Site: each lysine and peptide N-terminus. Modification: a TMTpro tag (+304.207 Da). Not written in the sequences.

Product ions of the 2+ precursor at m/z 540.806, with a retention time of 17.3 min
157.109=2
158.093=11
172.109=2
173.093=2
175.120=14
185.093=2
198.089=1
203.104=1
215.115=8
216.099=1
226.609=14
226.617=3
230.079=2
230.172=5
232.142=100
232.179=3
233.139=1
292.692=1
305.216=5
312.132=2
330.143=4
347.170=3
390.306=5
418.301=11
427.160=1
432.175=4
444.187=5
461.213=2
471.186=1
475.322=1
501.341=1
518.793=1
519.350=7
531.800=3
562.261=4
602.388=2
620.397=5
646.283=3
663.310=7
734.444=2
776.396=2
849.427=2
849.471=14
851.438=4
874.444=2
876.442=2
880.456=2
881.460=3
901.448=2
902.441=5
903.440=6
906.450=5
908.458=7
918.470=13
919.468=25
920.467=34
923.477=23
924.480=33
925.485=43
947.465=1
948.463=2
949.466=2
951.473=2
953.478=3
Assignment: ITTNDGR
Probability: 99%
Mods: only the fixed ones
Elemental formula: C38[13C]7H78N12[15N]2O16
Theoretical neutral mass: 1079.5896 Da
Cleavages seen: 6 of 6
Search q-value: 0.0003
From protein: Deubiquitinating protein VCPIP1 (Vcpip1, Q8CDG3)
Organism: Mus musculus
Measured neutral mass: 1079.597 Da
Explained peaks:
m/z 175.120: y1
m/z 232.142: y2
m/z 347.170: y3
m/z 461.213: y4
m/z 562.261: y5
m/z 663.310: y6
m/z 418.301: b1
m/z 519.350: b2
m/z 620.397: b3
m/z 734.444: b4
m/z 849.471: b5
m/z 157.109: y1-H2O
m/z 158.093: y1-NH3
m/z 215.115: y2-NH3
m/z 330.143: y3-NH3
m/z 444.187: y4-NH3
m/z 646.283: y6-NH3
m/z 501.341: b2-H2O
m/z 602.388: b3-H2O
m/z 390.306: a1
m/z 531.800: parent-H2O++
m/z 185.093: internal TT-H2O
m/z 198.089: internal TN-H2O
m/z 203.104: internal TT
m/z 216.099: internal TN
m/z 230.079: internal ND
m/z 432.175: internal TTND
m/z 305.216: cleaved tag

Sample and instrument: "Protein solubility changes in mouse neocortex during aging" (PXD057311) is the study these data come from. The sample was sourced from Mus musculus. Sample details: run type: fraction series; material: neocortex; fraction: basic pH fraction 54. Digestion protease: trypsin. The spectra come from Orbitrap Exploris 480, and fragmentation was by HCD.